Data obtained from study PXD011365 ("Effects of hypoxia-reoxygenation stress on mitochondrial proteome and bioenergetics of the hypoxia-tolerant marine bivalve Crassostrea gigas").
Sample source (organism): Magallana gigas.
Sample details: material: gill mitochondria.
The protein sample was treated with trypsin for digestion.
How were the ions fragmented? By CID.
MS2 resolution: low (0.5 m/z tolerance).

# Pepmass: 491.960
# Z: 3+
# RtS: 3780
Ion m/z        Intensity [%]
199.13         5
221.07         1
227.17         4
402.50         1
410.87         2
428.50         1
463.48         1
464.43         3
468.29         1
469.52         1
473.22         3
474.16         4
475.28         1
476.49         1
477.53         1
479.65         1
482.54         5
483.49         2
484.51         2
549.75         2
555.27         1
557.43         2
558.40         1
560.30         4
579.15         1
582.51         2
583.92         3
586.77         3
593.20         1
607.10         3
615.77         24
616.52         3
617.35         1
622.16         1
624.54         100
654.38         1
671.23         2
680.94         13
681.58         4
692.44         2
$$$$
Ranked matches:
1) LLQEAVKDIAVFK (near certain, 99%)
PTMs: none; Molecular formula: C69H116N16O19; Theoretical neutral mass: 1472.8603 Da; Share of listed intensity explained: 69%; Bond coverage: 4 of 12; Measured neutral mass: 1472.858 Da
Peaks accounted for: y11++ 624.54; y11-H2O++ or y11-NH3++ 615.77; y12++ 680.94; a2 199.13; b2 227.17; y4 464.43; y6 692.44